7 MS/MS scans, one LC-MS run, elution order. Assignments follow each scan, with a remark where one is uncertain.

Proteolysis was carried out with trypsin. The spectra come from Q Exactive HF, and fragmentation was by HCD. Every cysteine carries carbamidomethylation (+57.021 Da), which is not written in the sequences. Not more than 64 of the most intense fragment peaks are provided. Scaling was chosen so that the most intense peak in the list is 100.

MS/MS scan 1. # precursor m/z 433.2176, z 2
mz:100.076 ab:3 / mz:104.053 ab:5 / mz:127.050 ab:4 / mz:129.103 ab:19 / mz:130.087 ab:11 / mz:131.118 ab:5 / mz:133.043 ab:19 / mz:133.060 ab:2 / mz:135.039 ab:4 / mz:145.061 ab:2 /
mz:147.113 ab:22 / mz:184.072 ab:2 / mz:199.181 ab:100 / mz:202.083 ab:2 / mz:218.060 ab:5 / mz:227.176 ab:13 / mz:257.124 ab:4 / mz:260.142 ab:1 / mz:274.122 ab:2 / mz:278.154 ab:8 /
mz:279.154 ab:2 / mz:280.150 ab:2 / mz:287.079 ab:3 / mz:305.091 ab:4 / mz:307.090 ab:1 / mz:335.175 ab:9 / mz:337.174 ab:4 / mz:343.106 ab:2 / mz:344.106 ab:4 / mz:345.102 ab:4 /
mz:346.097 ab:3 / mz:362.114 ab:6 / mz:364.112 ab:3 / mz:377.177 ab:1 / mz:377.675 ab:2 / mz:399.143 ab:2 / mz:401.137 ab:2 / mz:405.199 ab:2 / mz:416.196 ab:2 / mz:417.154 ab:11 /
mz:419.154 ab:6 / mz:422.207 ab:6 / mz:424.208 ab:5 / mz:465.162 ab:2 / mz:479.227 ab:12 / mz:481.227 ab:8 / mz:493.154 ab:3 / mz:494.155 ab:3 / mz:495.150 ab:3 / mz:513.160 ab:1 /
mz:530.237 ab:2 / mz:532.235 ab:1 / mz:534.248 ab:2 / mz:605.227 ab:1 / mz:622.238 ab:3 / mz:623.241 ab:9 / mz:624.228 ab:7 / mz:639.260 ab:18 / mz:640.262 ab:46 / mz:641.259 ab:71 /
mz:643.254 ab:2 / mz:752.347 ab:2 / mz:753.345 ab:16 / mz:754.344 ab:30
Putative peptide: IICGSGMK
Reliability: very high, 99%
Formula: C35H64N10O11S2
Precursor error: +1.0 ppm
Backbone bonds with an ion: 7 of 7
Order not shown by the fragments: none
Peaks accounted for: 147.113 -> y1, 278.154 -> y2, 335.175 -> y3, 422.207 -> y4, 479.227 -> y5, 639.260 -> y6, 752.347 -> y7, 227.176 -> b2, 129.103 -> y1-H2O, 130.087 -> y1-NH3, 260.142 -> y2-H2O, 622.238 -> y6-NH3, 199.181 -> a2, 424.208 -> prec-H2O++, 184.072 -> int GSG-H2O, 202.083 -> int GSG, 287.079 -> int CGS-H2O, 305.091 -> int CGS, 362.114 -> int CGSG, 104.053 -> M immonium, 133.043 -> C(cam) immonium

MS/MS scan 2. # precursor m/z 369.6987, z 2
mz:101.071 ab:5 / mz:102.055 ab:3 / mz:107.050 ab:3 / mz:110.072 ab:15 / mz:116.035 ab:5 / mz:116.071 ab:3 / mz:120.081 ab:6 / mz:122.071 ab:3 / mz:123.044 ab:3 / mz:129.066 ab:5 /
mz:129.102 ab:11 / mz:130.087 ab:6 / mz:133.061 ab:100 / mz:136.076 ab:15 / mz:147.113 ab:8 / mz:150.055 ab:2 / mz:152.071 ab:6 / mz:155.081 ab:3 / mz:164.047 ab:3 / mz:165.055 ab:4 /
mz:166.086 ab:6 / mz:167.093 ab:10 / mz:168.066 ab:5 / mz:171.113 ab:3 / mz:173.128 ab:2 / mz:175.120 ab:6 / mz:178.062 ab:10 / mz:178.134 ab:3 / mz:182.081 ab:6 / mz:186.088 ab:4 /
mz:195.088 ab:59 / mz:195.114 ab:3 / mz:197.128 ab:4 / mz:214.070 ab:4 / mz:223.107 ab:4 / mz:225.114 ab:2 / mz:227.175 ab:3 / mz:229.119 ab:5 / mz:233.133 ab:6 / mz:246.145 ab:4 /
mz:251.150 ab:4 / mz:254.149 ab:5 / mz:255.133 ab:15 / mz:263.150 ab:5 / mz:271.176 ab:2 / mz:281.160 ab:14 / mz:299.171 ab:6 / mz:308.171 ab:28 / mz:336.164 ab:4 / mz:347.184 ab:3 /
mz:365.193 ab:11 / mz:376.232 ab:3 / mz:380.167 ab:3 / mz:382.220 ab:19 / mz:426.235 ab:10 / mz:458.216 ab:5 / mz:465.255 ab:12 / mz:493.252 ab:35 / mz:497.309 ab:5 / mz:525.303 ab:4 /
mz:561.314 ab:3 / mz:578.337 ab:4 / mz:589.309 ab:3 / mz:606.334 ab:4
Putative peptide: GHLGQIN
Reliability: high, 95%
Formula: C31H51N11O10
Precursor error: +1.1 ppm
Backbone bonds with an ion: 5 of 6
Order not shown by the fragments: G1-H2
Peaks accounted for: 133.061 -> y1, 246.145 -> y2, 195.088 -> b2, 308.171 -> b3, 365.193 -> b4, 493.252 -> b5, 606.334 -> b6, 116.035 -> y1-NH3, 229.119 -> y2-NH3, 347.184 -> b4-H2O, 589.309 -> b6-NH3, 167.093 -> a2, 465.255 -> a5, 578.337 -> a6, 171.113 -> int LG, 186.088 -> int GQ, 251.150 -> int HL, 299.171 -> int LGQ, 101.071 -> Q immonium, 110.072 -> H immonium

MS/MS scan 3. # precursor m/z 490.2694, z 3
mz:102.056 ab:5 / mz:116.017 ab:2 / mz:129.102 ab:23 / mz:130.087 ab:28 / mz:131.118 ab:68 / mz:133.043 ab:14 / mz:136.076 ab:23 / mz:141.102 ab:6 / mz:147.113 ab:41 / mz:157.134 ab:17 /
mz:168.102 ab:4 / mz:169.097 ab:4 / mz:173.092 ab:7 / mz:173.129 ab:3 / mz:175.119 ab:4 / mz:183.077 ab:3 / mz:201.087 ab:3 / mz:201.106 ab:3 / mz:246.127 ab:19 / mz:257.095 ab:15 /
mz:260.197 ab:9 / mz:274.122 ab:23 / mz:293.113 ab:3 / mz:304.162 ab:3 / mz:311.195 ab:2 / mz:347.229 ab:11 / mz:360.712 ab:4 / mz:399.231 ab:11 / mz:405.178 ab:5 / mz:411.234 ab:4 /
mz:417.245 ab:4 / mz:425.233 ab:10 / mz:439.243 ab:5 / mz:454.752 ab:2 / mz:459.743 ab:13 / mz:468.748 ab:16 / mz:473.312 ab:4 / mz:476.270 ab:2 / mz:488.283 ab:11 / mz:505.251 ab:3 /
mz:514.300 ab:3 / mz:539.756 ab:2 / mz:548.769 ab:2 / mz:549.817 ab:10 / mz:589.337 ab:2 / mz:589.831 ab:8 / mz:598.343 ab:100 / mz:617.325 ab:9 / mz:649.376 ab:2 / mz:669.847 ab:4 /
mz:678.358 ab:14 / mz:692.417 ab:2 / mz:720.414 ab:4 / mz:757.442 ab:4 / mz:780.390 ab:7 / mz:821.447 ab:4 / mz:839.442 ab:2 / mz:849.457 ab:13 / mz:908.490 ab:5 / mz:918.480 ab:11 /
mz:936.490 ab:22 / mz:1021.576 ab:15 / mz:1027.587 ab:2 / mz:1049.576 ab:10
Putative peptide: ICPANRPLAESIK
Reliability: very high, 99%
Formula: C63H109N19O19S
Precursor error: -0.3 ppm
Backbone bonds with an ion: 9 of 12
Order not shown by the fragments: N5-R6, P7-A9
Peaks accounted for: 147.113 -> y1, 260.197 -> y2, 347.229 -> y3, 476.270 -> y4, 757.442 -> y7, 1027.587 -> y9, 514.300 -> y9++, 549.817 -> y10++, 598.343 -> y11++, 399.231 -> y11+++, 678.358 -> y12++, 274.122 -> b2, 129.102 -> y1-H2O, 130.087 -> y1-NH3, 589.337 -> y11-H2O++, 589.831 -> y11-NH3++, 669.847 -> y12-NH3++, 246.127 -> a2, 141.102 -> int PA-CO, 169.097 -> int PA, 173.092 -> int AE-CO, 183.077 -> int AE-H2O, 201.087 -> int AE, 439.243 -> int PANR, 649.376 -> int PANRPL, 102.056 -> E immonium, 133.043 -> C(cam) immonium

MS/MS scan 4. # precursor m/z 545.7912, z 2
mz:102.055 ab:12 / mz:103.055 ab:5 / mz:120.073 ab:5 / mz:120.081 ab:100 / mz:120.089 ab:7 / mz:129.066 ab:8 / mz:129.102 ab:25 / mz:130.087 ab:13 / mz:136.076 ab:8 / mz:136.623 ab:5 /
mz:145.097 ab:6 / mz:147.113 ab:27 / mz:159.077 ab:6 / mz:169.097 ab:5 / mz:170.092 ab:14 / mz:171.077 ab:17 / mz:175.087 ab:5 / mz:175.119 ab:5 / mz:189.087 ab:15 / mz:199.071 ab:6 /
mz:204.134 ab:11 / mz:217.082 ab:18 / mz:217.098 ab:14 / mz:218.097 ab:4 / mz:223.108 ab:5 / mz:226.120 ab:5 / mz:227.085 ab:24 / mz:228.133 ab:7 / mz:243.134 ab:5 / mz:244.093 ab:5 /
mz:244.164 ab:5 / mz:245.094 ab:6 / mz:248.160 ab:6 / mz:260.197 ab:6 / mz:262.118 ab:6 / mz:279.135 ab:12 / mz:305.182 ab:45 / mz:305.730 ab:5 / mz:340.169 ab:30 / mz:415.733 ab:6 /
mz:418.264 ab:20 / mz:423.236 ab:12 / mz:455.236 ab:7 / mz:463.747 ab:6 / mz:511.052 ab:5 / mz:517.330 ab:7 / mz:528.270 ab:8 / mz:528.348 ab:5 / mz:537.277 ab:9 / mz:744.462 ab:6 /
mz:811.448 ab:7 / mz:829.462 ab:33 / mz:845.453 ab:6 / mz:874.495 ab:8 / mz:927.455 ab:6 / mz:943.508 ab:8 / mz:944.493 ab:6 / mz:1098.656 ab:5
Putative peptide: TDENLVLTGK with an M+1 precursor
Reliability: high, 90%
Formula: C46H80N12O18
Backbone bonds with an ion: 7 of 9
Order not shown by the fragments: T1-D2, N4-L5
Peaks accounted for: 147.113 -> y1, 204.134 -> y2, 305.182 -> y3, 418.264 -> y4, 517.330 -> y5, 744.462 -> y7, 217.082 -> b2, 129.102 -> y1-H2O, 130.087 -> y1-NH3, 199.071 -> b2-H2O, 189.087 -> a2, 102.055 -> E immonium

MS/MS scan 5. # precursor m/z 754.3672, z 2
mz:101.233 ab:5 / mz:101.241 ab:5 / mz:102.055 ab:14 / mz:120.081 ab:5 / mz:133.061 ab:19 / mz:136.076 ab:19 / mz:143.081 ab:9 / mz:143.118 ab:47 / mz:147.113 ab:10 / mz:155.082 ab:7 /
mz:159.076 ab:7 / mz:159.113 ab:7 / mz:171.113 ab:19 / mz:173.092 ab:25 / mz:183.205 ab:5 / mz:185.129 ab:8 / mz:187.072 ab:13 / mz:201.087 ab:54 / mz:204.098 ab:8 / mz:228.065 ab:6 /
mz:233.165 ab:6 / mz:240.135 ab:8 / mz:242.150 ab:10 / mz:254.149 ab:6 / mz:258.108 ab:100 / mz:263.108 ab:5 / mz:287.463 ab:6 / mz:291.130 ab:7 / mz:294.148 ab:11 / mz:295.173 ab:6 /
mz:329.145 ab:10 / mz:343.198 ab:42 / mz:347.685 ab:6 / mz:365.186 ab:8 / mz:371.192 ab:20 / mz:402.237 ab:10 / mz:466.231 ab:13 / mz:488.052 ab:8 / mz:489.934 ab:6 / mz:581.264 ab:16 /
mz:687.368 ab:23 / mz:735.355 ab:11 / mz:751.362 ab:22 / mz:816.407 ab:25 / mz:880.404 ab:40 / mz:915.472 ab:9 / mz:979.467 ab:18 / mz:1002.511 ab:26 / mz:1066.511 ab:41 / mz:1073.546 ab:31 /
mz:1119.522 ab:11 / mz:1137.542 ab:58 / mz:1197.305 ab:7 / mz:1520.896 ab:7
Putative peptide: AEGIASVEGIDTAM[Oxidation]K
Reliability: very high, 99%
Formula: C62H106N16O25S
Precursor error: -2.5 ppm
Backbone bonds with an ion: 12 of 14
Order not shown by the fragments: A1-E2, G9-I10
Peaks accounted for: 147.113 -> y1, 294.148 -> y2, 365.186 -> y3, 466.231 -> y4, 581.264 -> y5, 751.362 -> y7, 880.404 -> y8, 979.467 -> y9, 1066.511 -> y10, 1137.542 -> y11, 201.087 -> b2, 258.108 -> b3, 371.192 -> b4, 402.237 -> y4-CH4SO, 687.368 -> y7-CH4SO, 816.407 -> y8-CH4SO, 915.472 -> y9-CH4SO, 1002.511 -> y10-CH4SO, 1073.546 -> y11-CH4SO, 1119.522 -> y11-H2O, 173.092 -> a2, 343.198 -> a4, 143.118 -> int GI-CO, 159.076 -> int AS, 171.113 -> int GI, 185.129 -> int IA, 187.072 -> int EG, 242.150 -> int GIA, 102.055 -> E immonium

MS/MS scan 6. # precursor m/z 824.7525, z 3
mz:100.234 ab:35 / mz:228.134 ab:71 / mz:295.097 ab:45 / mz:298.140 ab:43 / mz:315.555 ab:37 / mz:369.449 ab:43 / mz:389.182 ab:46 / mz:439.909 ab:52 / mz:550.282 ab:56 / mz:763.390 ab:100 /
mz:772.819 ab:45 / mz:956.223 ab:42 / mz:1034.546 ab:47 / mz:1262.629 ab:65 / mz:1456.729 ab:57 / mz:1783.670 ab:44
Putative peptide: GAVPTGASGTPEAINNGTINVSGSATK with an M+1 precursor
Reliability: low, 60%
Peaks accounted for: 550.282 -> y6, 763.390 -> y8, 1034.546 -> y11, 1262.629 -> y13, 228.134 -> b3, 298.140 -> int PEA

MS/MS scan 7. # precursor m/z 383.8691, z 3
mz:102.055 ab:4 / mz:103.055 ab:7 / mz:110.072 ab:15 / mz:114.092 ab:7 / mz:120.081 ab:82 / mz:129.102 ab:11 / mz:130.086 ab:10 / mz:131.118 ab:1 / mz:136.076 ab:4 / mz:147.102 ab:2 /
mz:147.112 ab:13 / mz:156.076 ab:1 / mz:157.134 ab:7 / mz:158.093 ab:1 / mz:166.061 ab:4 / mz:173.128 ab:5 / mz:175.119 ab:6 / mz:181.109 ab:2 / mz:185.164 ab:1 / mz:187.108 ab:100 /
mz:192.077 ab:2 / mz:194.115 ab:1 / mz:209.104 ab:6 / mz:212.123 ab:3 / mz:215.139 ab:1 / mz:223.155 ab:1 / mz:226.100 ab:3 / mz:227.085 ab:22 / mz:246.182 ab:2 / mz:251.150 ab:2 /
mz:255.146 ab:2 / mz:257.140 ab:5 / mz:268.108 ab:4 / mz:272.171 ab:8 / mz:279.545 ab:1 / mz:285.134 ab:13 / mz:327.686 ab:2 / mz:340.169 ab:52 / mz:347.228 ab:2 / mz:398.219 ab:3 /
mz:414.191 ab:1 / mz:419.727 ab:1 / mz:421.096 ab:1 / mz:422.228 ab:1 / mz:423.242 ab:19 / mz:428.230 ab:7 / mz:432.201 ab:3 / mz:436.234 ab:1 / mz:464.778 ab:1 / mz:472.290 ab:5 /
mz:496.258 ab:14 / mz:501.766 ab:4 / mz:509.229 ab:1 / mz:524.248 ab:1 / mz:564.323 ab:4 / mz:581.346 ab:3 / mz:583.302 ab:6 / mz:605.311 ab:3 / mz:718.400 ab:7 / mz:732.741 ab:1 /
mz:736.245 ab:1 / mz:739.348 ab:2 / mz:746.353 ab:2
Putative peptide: FFHLEETVK
Reliability: very high, 98%
Formula: C55H80N12O15
Precursor error: -1.0 ppm
Backbone bonds with an ion: 7 of 8
Order not shown by the fragments: none
Peaks accounted for: 147.112 -> y1, 246.182 -> y2, 347.228 -> y3, 605.311 -> y5, 718.400 -> y6, 428.230 -> y7++, 501.766 -> y8++, 432.201 -> b3, 129.102 -> y1-H2O, 130.086 -> y1-NH3, 414.191 -> b3-H2O, 398.219 -> int FHL, 102.055 -> E immonium, 110.072 -> H immonium, 120.081 -> F immonium